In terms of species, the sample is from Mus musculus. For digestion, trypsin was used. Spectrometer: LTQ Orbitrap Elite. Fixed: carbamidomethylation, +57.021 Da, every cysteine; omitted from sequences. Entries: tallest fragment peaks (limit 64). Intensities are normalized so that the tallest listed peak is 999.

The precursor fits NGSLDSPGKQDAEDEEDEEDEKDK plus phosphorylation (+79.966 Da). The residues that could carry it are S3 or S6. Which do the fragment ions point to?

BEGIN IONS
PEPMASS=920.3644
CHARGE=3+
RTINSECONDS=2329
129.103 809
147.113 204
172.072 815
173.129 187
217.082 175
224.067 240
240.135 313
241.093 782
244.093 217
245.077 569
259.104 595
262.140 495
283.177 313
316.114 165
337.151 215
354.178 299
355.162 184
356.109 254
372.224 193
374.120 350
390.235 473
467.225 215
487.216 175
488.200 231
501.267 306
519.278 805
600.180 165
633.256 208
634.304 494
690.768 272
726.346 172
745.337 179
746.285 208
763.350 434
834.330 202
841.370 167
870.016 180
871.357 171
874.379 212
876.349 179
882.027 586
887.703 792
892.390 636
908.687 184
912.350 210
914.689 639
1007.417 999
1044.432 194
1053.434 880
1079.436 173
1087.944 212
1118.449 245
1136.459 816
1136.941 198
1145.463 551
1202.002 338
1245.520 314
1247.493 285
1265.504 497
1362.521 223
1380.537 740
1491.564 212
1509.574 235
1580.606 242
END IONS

The modification is placed on S6, which gives NGSLDS[+79.9663]PGKQDAEDEEDEEDEKDK. Agreement with b3 at 259.104, b5 at 487.216 and y19 2+ at 1136.941 is found for S6 but not for S3.

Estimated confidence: 0.99
What each peak is: 129.103 [y1-H2O]; 147.113 [y1]; 172.072 [b2]; 217.082 [ED-CO internal]; 241.093 [b3-H2O]; 244.093 [QD internal]; 245.077 [ED internal]; 259.104 [b3]; 262.140 [y2]; 283.177 [PGK internal]; 316.114 [DAE internal]; 354.178 [b4-H2O]; 355.162 [b4-NH3]; 356.109 [EDE-H2O internal]; 372.224 [y3-H2O]; 374.120 [EDE internal]; 390.235 [y3]; 487.216 [b5]; 488.200 [DEKD internal]; 501.267 [y4-H2O]; 519.278 [y4]; 633.256 [y10 2+]; 634.304 [y5]; 690.768 [y11 2+]; 745.337 [y6-H2O]; 746.285 [y12-H2O 2+]; 763.350 [y6]; 834.330 [y21 3+]; 874.379 [y7-H2O]; 887.703 [p-H3PO4 3+]; 892.390 [y7]; 912.350 [y15 2+]; 914.689 [p-NH3 3+]; 1007.417 [y8]; 1044.432 [y18-H2O 2+]; 1053.434 [y18 2+]; 1087.944 [y19-H3PO4 2+]; 1118.449 [y9-H2O]; 1136.459 [y9]; 1136.941 [y19 2+]; 1145.463 [y20-H3PO4 2+]; 1202.002 [y21-H3PO4 2+]; 1245.520 [y22-H3PO4 2+]; 1247.493 [y10-H2O]; 1265.504 [y10]; 1362.521 [b13-NH3]; 1380.537 [y11]; 1491.564 [y12-H2O]; 1509.574 [y12]; 1580.606 [y13]